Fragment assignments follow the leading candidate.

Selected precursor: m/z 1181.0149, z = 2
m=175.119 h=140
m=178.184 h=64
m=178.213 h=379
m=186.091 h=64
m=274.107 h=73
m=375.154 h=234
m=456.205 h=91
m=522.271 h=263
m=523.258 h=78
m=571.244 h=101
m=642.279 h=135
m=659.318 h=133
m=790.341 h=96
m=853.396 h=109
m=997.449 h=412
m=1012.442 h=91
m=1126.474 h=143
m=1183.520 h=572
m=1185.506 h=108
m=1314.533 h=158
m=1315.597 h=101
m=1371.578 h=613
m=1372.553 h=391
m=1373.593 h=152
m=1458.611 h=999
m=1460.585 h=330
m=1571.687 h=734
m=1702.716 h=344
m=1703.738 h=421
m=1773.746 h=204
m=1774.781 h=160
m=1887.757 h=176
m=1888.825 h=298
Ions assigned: y14 (1458.61); y15 (1571.69); y13 (1371.58); y11 (1183.52); y9 (997.45); y16 (1702.72); y4 (522.27); b4 (375.15); y17 (1773.75); y12 (1314.53); y10 (1126.47); y1 (175.12); b7-17 (642.28); y7 (853.40); b6-17 (571.24); b8 (790.34); b5-18 (456.21); int(SAD) (274.11)
Peptide candidates: {"TSADVNAMLSGMGEGSAMEAFER": 0.99}
Modifications: none
Elemental formula: C95H153N27O37S3
Matched intensity: 65%
Bond coverage: 13 of 22
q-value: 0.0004
Protein: Uncharacterized protein (I4F81_005694, A0ACC3BYZ2)
Order not shown by the fragments: T1-D4, V5-N6, G15-S16, A17-E19, A20-E22

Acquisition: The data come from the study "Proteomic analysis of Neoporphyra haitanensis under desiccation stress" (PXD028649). Source organism: Pyropia haitanensis. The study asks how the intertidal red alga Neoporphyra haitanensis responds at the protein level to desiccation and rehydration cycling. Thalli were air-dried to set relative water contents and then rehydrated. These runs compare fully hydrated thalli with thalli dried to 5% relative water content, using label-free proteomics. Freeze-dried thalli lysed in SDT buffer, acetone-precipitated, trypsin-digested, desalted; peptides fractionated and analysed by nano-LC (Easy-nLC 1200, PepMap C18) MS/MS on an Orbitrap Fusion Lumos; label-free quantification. Recorded for this sample: material: thalli; treatment: desiccation to 5% relative water content. The proteins were cleaved with trypsin. Data were collected with HCD fragmentation on Orbitrap Fusion Lumos.